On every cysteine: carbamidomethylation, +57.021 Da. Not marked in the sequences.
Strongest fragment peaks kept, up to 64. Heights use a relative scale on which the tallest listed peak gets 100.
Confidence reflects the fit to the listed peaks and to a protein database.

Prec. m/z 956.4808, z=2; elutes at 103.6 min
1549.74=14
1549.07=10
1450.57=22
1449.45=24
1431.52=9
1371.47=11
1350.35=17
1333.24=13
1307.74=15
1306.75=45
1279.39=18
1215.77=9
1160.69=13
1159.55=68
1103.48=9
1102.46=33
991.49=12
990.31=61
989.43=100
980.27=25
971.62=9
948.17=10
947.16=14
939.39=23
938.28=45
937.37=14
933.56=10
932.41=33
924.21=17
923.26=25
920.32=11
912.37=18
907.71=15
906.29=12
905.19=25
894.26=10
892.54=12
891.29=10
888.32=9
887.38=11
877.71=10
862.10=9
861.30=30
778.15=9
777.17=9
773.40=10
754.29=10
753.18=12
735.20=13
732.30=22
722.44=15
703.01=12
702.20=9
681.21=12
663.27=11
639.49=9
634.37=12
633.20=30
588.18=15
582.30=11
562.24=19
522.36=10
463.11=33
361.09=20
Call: FTDGGQFGLGAEVAVSTQK
Probability: 99%
Other contenders: none
Mods: none
Mass error: +5.0 ppm
Bonds covered: 10 of 18
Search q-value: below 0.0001
Source protein: Gamma-glutamyl phosphate reductase (proA, Q8X7N4)
Protein positions: 372-390
Protein's organism: Escherichia coli
Fragment matches: y4 = 463.11, y5 = 562.24, b6-H2O = 588.18, y6 = 633.20, y6 isotope = 634.37, y7 = 732.30, b7-H2O = 735.20, b7 = 753.18, y8 = 861.30, y8 isotope = 862.10, b9-H2O = 905.19, b9 = 923.26, b9 isotope = 924.21, y9 = 932.41, y9 isotope = 933.56, b10 = 980.27, y10 = 989.43, y10 isotope = 990.31, y11 = 1102.46, y11 isotope = 1103.48, y12 = 1159.55, y12 isotope = 1160.69, b13 = 1279.39, y13 = 1306.75, y13 isotope = 1307.74, b14 = 1350.35, b15-H2O = 1431.52, b15 = 1449.45, b15 isotope = 1450.57

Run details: Sample source (organism): Escherichia coli. The sample: material: cells. Proteins were digested with trypsin. Acquired on LTQ Orbitrap Elite with CID. Fragment tolerance: 0.5 m/z.